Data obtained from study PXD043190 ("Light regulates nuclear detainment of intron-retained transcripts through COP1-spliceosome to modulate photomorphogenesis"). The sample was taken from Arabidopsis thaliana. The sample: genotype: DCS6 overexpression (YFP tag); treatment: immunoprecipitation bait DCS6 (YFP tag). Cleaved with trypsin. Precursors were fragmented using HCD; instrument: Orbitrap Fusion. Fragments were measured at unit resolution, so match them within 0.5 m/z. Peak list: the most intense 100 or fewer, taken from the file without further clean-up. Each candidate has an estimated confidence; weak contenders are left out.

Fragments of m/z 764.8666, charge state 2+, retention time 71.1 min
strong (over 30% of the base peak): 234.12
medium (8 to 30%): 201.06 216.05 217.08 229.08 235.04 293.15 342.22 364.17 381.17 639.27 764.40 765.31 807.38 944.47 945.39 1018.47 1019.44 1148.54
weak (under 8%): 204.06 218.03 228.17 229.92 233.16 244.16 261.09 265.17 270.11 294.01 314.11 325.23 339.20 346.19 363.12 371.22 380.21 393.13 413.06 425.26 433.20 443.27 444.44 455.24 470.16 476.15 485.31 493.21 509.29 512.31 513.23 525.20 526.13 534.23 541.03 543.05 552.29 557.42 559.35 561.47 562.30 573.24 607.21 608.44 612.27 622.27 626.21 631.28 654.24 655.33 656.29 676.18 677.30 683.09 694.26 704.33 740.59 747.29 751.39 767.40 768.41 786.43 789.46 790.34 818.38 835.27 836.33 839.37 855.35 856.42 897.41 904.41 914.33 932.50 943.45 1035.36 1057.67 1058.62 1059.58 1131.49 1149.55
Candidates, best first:
1. SLYESNLNNLFSQ | 99%
Modified residues: none | Calculated monoisotopic mass: 1527.7205 Da | Precursor error: -1.2 ppm | Cleavages seen: 8 of 12 | Specificity: one end was not made by the enzyme
Fragment matches: 201.06 (b2), 216.05 (y2-H2O), 217.08 (y2-NH3), 234.12 (y2), 346.19 (b3-H2O), 363.12 (y3-H2O), 364.17 (b3), 381.17 (y3), 493.21 (b4), 552.29 (a5), 562.30 (b5-H2O), 677.30 (b6-NH3), 694.26 (b6), 704.33 (y6-H2O), 789.46 (b7-H2O), 790.34 (b7-NH3), 807.38 (b7), 818.38 (y7-NH3), 904.41 (b8-NH3), 1018.47 (b9-NH3 or y9-H2O), 1035.36 (b9), 1131.49 (b10-NH3), 1148.54 (b10), 1149.55 (b10 isotope)